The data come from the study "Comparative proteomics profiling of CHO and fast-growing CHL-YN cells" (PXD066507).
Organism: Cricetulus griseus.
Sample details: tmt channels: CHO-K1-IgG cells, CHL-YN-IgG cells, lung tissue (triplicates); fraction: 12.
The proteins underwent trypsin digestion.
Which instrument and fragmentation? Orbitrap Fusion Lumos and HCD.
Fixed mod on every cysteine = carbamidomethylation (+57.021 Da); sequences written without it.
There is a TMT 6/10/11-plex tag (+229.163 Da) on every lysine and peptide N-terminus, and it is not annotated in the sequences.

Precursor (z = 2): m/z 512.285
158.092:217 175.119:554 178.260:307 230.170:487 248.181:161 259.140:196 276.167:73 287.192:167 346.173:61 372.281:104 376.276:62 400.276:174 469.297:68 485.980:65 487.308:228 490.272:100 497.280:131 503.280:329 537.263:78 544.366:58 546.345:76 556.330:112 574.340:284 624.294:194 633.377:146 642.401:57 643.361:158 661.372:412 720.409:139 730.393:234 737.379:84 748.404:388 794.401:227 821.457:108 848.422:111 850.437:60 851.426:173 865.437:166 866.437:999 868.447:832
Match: GLSSSSTR
How sure: firm, 99%
Chemical formula: C38[13C]4H75N12[15N]O16
Calculated mass: 1022.5559 Da
Explained intensity: 58%
Cleavages seen: 7 of 7
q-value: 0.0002
Precursor neutral mass: 1022.555 Da
Order not fixed by the main ion series: none
Annotation:
y1-17: 158.092
y1: 175.119
tag ion: 230.170
y2-17: 259.140
y2: 276.167
b1: 287.192
y3-17: 346.173
a2: 372.281
b2: 400.276
b3-18: 469.297
b3: 487.308
precursor-18^2+: 503.280
y5: 537.263
a4: 546.345
b4-18: 556.330
b4: 574.340
y6: 624.294
a5: 633.377
b5-18: 643.361
b5: 661.372
a6: 720.409
b6-18: 730.393
y7: 737.379
b6: 748.404